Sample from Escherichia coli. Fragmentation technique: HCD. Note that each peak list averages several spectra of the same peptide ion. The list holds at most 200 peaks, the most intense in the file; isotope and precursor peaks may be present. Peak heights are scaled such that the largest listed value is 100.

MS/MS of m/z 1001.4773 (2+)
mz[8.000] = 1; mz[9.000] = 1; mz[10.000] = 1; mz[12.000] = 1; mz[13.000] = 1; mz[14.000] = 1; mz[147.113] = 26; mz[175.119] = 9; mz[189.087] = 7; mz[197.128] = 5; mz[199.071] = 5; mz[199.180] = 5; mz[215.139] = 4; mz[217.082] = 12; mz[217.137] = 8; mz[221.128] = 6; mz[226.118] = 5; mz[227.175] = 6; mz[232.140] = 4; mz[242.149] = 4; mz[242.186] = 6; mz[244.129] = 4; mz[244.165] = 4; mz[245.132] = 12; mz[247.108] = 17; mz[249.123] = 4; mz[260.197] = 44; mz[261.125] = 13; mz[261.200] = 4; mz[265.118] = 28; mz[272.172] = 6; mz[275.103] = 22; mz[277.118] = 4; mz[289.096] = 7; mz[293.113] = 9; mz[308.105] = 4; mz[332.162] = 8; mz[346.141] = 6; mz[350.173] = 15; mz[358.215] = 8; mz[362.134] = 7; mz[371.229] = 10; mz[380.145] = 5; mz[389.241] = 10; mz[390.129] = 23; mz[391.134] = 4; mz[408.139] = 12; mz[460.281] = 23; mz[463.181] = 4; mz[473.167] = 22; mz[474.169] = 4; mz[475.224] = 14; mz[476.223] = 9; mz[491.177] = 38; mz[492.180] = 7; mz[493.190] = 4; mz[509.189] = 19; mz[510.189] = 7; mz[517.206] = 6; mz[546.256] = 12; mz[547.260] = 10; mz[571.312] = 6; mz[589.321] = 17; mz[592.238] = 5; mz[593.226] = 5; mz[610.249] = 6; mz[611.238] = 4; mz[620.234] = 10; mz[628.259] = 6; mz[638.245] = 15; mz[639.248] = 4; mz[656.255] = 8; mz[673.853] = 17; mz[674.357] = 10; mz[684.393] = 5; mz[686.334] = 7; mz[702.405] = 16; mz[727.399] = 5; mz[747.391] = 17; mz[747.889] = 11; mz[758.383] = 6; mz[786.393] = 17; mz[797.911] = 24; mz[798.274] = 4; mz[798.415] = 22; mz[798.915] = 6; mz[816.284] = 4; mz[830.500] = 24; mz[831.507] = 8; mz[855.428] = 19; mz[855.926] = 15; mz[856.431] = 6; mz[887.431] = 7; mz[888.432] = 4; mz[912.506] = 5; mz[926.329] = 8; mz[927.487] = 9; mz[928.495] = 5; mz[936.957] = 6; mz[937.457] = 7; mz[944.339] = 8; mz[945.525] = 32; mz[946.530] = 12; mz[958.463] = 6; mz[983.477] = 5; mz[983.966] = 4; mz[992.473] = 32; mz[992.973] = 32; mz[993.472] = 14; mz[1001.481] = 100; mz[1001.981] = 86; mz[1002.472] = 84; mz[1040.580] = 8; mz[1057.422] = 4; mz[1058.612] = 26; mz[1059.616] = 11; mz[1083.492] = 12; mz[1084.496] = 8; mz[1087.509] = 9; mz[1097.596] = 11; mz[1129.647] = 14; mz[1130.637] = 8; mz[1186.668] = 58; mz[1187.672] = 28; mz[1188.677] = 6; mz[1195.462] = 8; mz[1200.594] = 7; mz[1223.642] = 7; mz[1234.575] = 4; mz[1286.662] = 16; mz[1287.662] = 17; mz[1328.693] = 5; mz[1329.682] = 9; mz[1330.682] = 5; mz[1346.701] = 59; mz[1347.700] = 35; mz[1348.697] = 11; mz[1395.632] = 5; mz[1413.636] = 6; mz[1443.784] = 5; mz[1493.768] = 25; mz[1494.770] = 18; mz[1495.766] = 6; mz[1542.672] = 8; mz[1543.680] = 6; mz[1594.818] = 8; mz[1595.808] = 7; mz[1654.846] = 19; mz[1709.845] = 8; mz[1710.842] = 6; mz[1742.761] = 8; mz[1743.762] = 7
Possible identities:
  EYDTFC[+57.0215]GAIDKLEAELK (0.99)
Modified residues: carbamidomethylation on C6 | Calculated monoisotopic mass: 2000.9401 Da | Explained intensity: 75% | Bond coverage: 16 of 16 | Protein: Protein MioC (mioC, P03817) | Taxon: Escherichia coli
Interpreted peaks: 147.113 is y1 | 260.197 is y2 | 389.241 is y3 | 460.281 is y4 | 589.321 is y5 | 702.405 is y6 | 830.500 is y7 | 945.525 is y8 | 1058.612 is y9 | 1129.647 is y10 | 1186.668 is y11 | 1346.701 is y12 | 673.853 is y12 2+ | 1493.768 is y13 | 747.391 is y13 2+ | 1594.818 is y14 | 797.911 is y14 2+ | 1709.845 is y15 | 855.428 is y15 2+ | 936.957 is y16 2+ | 293.113 is b2 | 408.139 is b3 | 509.189 is b4 | 656.255 is b5 | 816.284 is b6 | 944.339 is b8 | 1057.422 is b9 | 1413.636 is b12 | 1542.672 is b13 | 1742.761 is b15 | 242.186 is y2-H2O | 371.229 is y3-H2O | 571.312 is y5-H2O | 684.393 is y6-H2O | 1328.693 is y12-H2O | 1329.682 is y12-NH3 | 275.103 is b2-H2O | 390.129 is b3-H2O | 491.177 is b4-H2O | 638.245 is b5-H2O | 798.274 is b6-H2O | 926.329 is b8-H2O | 1395.632 is b12-H2O | 265.118 is a2 | 380.145 is a3 | 628.259 is a5 | 992.473 is precursor-H2O 2+ | 1001.481 is precursor 2+ | 189.087 is int. DT-CO | 199.071 is int. DT-H2O | 217.082 is int. DT | 221.128 is int. TF-CO | 242.149 is int. GAI | 244.129 is int. DK | 249.123 is int. TF | 289.096 is int. C[+57.0215]GA | 308.105 is int. FC[+57.0215] | 261.200 is y2 isotope | 391.134 is b3-H2O isotope | 492.180 is b4-H2O isotope | 493.190 is b4-H2O 2nd isotope | 510.189 is b4 isotope | 639.248 is b5-H2O isotope | 674.357 is y12 2+ isotope | 747.889 is y13 2+ isotope | 798.415 is y14 2+ isotope | 798.915 is y14 2+ 2nd isotope | 831.507 is y7 isotope | 855.926 is y15 2+ isotope | 856.431 is y15 2+ 2nd isotope | 937.457 is y16 2+ isotope | 946.530 is y8 isotope | 992.973 is precursor-H2O 2+ isotope | 993.472 is precursor-H2O 2+ 2nd isotope | 1001.981 is precursor 2+ isotope | 1002.472 is precursor 2+ 2nd isotope | 1059.616 is y9 isotope | 1130.637 is y10 isotope | 1187.672 is y11 isotope | 1188.677 is y11 2nd isotope | 1330.682 is y12-NH3 isotope | 1347.700 is y12 isotope | 1348.697 is y12 2nd isotope | 1494.770 is y13 isotope | 1495.766 is y13 2nd isotope | 1543.680 is b13 isotope | 1595.808 is y14 isotope | 1710.842 is y15 isotope | 1743.762 is b15 isotope